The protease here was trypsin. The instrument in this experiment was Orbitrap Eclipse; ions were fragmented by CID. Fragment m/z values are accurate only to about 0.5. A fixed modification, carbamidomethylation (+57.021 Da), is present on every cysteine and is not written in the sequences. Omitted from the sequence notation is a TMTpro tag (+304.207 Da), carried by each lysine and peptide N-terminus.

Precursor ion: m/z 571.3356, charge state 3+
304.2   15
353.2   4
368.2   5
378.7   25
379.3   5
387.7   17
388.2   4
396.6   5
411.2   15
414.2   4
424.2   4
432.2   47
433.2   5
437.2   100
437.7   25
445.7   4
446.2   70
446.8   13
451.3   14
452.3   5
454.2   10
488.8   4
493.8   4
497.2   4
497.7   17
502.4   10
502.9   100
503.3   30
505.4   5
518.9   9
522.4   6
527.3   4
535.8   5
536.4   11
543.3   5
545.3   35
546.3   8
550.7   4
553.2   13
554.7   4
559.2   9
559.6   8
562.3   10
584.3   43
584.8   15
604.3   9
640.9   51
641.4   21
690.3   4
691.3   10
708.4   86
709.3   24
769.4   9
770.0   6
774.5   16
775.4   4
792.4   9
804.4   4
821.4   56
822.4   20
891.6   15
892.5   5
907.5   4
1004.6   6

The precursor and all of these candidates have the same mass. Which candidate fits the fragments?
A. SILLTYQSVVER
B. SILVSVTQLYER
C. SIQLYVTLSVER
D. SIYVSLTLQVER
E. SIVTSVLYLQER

E

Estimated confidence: 99%
Marked peaks:
- y2, 304.2
- y6++, 411.2
- y3-H2O, 414.2
- y3, 432.2
- y3 13C, 433.2
- b6-H2O++, 437.2
- b6++, 446.2
- b7-H2O++, 493.8
- b7++, 502.9
- b2, 505.4
- y4-H2O, 527.3
- y4, 545.3
- y4 13C, 546.3
- y9++, 554.7
- b8++, 584.3
- y10++ or b3, 604.3
- b9++, 640.9
- y5-H2O, 690.3
- y5-NH3, 691.3
- y5, 708.4
- y5 13C, 709.3
- b11++, 769.4
- b5-H2O, 774.5
- b5-H2O 13C, 775.4
- b5, 792.4
- y6-NH3, 804.4
- y6, 821.4
- y6 13C, 822.4
- b6, 891.6
- b6 13C, 892.5
- b7, 1004.6